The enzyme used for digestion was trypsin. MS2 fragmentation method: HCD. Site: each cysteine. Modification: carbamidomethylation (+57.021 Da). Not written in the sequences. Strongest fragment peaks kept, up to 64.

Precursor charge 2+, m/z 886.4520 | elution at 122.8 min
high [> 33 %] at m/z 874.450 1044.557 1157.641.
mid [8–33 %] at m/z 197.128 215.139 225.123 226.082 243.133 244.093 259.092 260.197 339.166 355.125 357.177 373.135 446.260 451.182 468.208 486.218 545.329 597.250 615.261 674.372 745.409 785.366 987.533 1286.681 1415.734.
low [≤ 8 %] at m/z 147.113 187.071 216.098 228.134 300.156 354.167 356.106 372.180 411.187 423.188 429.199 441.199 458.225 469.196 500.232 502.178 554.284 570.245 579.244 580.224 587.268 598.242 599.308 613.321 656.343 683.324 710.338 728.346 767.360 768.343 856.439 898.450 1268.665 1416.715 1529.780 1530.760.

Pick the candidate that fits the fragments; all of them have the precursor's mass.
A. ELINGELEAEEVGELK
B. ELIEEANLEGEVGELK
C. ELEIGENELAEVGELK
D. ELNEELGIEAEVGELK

D (ELNEELGIEAEVGELK). Matches among the b and y ions: 9 for A, 7 for B, 11 for C and 20 for D.

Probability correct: 99%
Identified fragments: 147.113 [y1] | 260.197 [y2] | 446.260 [y4] | 545.329 [y5] | 674.372 [y6] | 745.409 [y7] | 874.450 [y8] | 987.533 [y9] | 1044.557 [y10] | 1157.641 [y11] | 1286.681 [y12] | 1415.734 [y13] | 1529.780 [y14] | 243.133 [b2] | 357.177 [b3] | 486.218 [b4] | 615.261 [b5] | 728.346 [b6] | 785.366 [b7] | 898.450 [b8] | 856.439 [y8-H2O] | 1268.665 [y12-H2O] | 225.123 [b2-H2O] | 339.166 [b3-H2O] | 468.208 [b4-H2O] | 469.196 [b4-NH3] | 597.250 [b5-H2O] | 710.338 [b6-H2O] | 767.360 [b7-H2O] | 768.343 [b7-NH3] | 215.139 [a2] | 458.225 [a4] | 587.268 [a5] | 187.071 [internal-GE] | 216.098 [internal-NE-CO] | 226.082 [internal-NE-H2O] | 228.134 [internal-LN] | 244.093 [internal-NE] | 259.092 [internal-EE] | 300.156 [internal-ELG] | 355.125 [internal-NEE-H2O] | 373.135 [internal-NEE] | 429.199 [internal-EELG]